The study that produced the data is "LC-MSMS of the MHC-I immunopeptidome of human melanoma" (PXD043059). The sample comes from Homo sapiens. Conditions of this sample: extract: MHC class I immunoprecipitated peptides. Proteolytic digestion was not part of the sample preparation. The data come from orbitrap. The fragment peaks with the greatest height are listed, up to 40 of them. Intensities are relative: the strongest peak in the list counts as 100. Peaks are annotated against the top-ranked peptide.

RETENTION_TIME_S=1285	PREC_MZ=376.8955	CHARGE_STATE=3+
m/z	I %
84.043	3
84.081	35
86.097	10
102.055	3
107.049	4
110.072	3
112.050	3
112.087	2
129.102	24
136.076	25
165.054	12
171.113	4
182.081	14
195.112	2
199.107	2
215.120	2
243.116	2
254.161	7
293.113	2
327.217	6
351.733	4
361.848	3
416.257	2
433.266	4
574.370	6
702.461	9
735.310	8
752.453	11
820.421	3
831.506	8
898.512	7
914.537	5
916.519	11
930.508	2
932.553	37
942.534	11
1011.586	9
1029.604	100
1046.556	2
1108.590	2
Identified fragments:
- 574.370: y5
- 702.461: y6 +K
- 351.733: y6^2+
- 831.506: y7 +E
- 416.257: y7^2+
- 932.553: y8 +T
- 1029.604: y9 +P
- 914.537: y8-H2O
- 1011.586: y9-H2O
- 171.113: PT-CO internal
- 199.107: PT internal
- 84.043: imm. E-H2O
- 84.081: imm. K-NH3
- 86.097: imm. L/I
- 102.055: imm. E
- 112.087: imm. R-NH3
Leading candidate: VPTEKKRSAL
Match confidence: 0.99
Mods: none; Molecular formula: C49H89N15O15; Calculated mass: 1127.6663 Da; Error: -1.4 ppm; Matched intensity: 58%; Bonds covered: 5 of 9; Organism: Homo sapiens; Precursor neutral mass: 1127.665 Da; Stretches of unproven order: K6-L10